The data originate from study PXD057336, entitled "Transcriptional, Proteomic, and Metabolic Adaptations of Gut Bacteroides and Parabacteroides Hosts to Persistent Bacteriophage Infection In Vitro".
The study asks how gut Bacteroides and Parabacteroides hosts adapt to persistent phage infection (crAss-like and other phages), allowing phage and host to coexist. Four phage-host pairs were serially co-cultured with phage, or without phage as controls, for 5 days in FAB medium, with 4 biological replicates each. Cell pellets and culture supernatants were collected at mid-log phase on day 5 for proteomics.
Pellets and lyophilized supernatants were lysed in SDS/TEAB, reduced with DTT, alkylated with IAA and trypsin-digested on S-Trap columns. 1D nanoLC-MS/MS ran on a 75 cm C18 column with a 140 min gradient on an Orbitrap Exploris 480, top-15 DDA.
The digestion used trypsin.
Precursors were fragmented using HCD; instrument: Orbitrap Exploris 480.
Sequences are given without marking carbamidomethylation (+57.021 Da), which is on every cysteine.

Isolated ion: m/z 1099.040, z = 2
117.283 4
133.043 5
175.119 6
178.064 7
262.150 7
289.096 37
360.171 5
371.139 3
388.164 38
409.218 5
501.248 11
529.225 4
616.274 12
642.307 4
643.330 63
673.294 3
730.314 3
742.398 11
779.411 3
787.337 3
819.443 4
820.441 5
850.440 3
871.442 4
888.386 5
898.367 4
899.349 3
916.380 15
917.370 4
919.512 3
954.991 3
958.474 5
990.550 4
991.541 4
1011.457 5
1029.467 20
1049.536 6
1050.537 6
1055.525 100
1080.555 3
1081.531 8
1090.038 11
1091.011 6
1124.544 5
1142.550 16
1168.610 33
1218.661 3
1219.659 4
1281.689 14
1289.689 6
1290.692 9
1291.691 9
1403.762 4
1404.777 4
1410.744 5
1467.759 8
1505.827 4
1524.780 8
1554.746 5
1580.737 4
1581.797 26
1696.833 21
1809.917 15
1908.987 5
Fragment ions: y1 +R (175.119) | y2 +S (262.150) | y3 +F (409.218) | y5 +PH (643.330) | y6 +V (742.398) | y7 +E (871.442) | y8 +S (958.474) | y9 +P (1055.525) | y10 +L (1168.610) | y11 +I (1281.689) | y12 +E (1410.744) | y13 +G (1467.759) | y14 +G (1524.780) | y15 +G (1581.797) | y16 +D (1696.833) | y17 +L (1809.917) | y18 +V (1908.987) | y18++ (954.991) | b2 +CQ (289.096) | b3 +V (388.164) | b4 +L (501.248) | b5 +D (616.274) | b6 +G (673.294) | b7 +G (730.314) | b8 +G (787.337) | b9 +E (916.380) | b10 +I (1029.467) | b11 +L (1142.550) | b15 (1554.746) | b3-NH3 (371.139) | b9-H2O (898.367) | b9-NH3 (899.349) | b10-H2O (1011.457) | b11-H2O (1124.544) | a1 (133.043) | a3 (360.171) | a9 (888.386) | prec-H2O++ (1090.038)
Top hit: CQVLDGGGEILPSEVPHFSR, almost certain, 99%
Modifications: only the fixed ones
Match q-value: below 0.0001
Protein match: Na(+)-translocating NADH-quinone reductase subunit F (nqrF, A0A139L7E4)
Protein positions: 81-100
Order taken from the database: C1-Q2, P16-H17